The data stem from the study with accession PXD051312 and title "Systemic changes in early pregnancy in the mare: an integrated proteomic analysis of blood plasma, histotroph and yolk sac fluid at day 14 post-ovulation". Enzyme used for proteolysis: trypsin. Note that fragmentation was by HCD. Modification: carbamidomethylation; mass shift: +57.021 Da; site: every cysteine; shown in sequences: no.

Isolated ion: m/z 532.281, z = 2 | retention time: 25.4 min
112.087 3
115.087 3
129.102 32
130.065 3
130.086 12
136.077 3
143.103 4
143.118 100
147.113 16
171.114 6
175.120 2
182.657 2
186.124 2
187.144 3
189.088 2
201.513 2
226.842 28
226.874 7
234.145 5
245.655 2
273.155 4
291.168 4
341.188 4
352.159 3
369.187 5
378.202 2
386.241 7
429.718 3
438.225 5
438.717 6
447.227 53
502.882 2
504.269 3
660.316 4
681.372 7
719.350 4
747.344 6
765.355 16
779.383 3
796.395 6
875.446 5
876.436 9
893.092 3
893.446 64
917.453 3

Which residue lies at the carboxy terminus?
Residue: lysine (K).

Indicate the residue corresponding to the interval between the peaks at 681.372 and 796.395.
With a residue mass of 115.027, aspartate (D) matches the gap of 115.023.

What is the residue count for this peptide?
Peptide length = 10 residues.

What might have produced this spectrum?
GIPDRFSGSK
Posterior probability: 99%

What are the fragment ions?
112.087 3 Imm-R-17
115.087 3 ?
129.102 32 y1-18
130.065 3 ?
130.086 12 y1-17
136.077 3 ?
143.103 4 ?
143.118 100 a2
147.113 16 y1
171.114 6 b2
175.120 2 ?
182.657 2 ?
186.124 2 ?
187.144 3 ?
189.088 2 ?
201.513 2 ?
226.842 28 ?
226.874 7 ?
234.145 5 y2
245.655 2 ?
273.155 4 y3-18
291.168 4 y3
341.188 4 y6(2+)
352.159 3 ?
369.187 5 int. PDR
378.202 2 y4
386.241 7 ?
429.718 3 ?
438.225 5 y8-18(2+)
438.717 6 y8-17(2+)
447.227 53 y8(2+)
502.882 2 ?
504.269 3 ?
660.316 4 int. PDRFSG
681.372 7 y6
719.350 4 ?
747.344 6 ?
765.355 16 ?
779.383 3 y7-17
796.395 6 y7
875.446 5 y8-18
876.436 9 y8-17
893.092 3 ?
893.446 64 y8
917.453 3 b9

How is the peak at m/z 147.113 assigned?
Peak m/z 147.113 -> y1: the last residue (K), charge 1+.

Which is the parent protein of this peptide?
Ig-like domain-containing protein (F6Z4A7), residues 139 to 148; number of other genes with the same peptide: 4.

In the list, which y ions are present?
y1, y2, y3, y4, y6, y7 and y8.

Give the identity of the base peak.
m/z 143.118 is due to a2, that is, the first 2 residues (GI), charge 1+, minus CO.